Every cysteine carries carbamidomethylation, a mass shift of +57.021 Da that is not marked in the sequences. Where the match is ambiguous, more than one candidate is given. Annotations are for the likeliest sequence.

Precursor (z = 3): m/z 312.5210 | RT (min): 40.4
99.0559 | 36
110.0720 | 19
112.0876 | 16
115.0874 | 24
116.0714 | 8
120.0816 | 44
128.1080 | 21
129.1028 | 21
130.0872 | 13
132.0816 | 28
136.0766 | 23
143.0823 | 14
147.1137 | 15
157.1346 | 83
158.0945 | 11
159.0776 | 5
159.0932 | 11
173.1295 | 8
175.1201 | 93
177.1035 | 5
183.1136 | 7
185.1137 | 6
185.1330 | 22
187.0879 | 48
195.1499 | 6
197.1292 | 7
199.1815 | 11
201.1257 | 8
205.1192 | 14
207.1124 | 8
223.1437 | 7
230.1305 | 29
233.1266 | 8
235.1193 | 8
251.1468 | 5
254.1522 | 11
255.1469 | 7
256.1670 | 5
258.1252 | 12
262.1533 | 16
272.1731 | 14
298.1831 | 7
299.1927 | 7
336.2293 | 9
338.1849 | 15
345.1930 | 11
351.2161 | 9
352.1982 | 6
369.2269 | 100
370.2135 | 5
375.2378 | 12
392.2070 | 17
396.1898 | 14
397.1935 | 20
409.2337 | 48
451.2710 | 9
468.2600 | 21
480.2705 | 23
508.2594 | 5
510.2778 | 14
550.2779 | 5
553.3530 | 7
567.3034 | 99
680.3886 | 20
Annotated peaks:
mz,ion
175.1201,y1
409.2337,y3
205.1192,y3²⁺
480.2705,y4
567.3034,y5
680.3886,y6
251.1468,y7³⁺
256.1670,b3
158.0945,y1-NH3
392.2070,y3-NH3
550.2779,y5-NH3
157.1346,a2
110.0720,immonium H
112.0876,immonium R-NH3
ID: LAALSAPHR, probability 99%
Elemental formula: C41H70N14O11
Backbone bonds with an ion: 6 of 8
Observed mass: 934.541 Da

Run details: The biological material was derived from Bombyx mori. Recorded for this sample: material: whole animal; time: egg, freshly laid (white); stage: egg. Proteolysis: trypsin. Precursors were fragmented using HCD; instrument: Orbitrap Exploris 480.